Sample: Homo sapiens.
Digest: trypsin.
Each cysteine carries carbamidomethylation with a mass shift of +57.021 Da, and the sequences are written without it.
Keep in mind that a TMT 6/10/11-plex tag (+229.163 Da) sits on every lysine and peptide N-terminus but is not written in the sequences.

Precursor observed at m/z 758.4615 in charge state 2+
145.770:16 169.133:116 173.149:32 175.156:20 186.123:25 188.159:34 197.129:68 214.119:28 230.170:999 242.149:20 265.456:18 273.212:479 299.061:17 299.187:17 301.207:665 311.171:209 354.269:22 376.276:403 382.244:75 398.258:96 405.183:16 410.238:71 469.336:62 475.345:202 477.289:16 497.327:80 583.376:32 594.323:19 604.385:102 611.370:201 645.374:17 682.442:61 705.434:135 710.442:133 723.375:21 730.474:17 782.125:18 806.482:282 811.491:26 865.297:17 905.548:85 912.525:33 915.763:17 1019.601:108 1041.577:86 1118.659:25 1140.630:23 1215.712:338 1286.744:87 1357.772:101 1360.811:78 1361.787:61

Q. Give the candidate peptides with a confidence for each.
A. APVNVTTEVK
Est. probability: 0.99

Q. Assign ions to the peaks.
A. {"y1": 376.276, "y2": 475.345, "y3": 604.385, "y4": 705.434, "y5": 806.482, "y6": 905.548, "y7": 1019.601, "y8": 1118.659, "y9": 1215.712, "b1": 301.207, "b2": 398.258, "b3": 497.327, "b4": 611.370, "b5": 710.442, "b6": 811.491, "b7": 912.525, "b8": 1041.577, "a1": 273.212, "a3": 469.336, "a4": 583.376, "a5": 682.442, "internal PV-CO": 169.133, "internal VN-CO": 186.123, "internal PV": 197.129, "internal VN": 214.119, "internal PVN": 311.171, "internal PVNV": 410.238, "whole tag": 230.170}

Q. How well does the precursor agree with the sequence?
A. A theoretical m/z of 758.4610 puts the error at +0.7 ppm.

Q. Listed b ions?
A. b1, b2, b3, b4, b5, b6, b7 and b8.